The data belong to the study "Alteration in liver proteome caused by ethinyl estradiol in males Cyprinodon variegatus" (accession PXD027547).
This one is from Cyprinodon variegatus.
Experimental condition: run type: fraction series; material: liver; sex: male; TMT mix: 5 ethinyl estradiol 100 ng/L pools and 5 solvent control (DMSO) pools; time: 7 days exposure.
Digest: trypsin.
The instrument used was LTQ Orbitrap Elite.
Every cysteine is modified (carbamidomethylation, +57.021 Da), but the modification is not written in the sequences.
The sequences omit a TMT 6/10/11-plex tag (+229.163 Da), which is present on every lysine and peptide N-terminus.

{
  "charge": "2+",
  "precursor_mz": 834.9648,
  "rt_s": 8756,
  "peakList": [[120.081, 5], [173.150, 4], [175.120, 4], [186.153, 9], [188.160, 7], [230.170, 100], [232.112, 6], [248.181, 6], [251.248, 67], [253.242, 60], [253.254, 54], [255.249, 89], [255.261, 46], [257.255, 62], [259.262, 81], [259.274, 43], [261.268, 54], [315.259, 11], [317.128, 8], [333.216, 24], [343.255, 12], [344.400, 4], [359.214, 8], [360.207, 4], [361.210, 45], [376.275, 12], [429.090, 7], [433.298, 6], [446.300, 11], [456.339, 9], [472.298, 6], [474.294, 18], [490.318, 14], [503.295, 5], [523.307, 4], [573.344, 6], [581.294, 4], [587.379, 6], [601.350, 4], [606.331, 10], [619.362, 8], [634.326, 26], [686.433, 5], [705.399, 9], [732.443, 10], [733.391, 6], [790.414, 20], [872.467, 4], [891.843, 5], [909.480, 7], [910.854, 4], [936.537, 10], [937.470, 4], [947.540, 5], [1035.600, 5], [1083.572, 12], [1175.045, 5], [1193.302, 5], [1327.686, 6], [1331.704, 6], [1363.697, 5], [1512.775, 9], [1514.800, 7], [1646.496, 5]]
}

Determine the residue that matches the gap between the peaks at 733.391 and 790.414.
Observed 57.023, residue mass 57.021, matched to glycine (G).

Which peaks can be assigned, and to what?
y1 +K (376.28); y2 +G (433.30); y3 +G (490.32); y4 +E (619.36); y5 +L (732.44); y7 +GF (936.54); y8 +V (1035.60); b1 +M (361.21); b2 +I (474.29); b3 +C (634.33); b4 +V (733.39); b5 +G (790.41); b6 +F (937.47); y4-H2O (601.35); a1 (333.22); a2 (446.30); a3 (606.33); a4 (705.40); internal CVG (317.13); imm. F (120.08); intact tag (230.17)

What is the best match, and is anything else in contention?
#1 MICVGFLEGGK - very high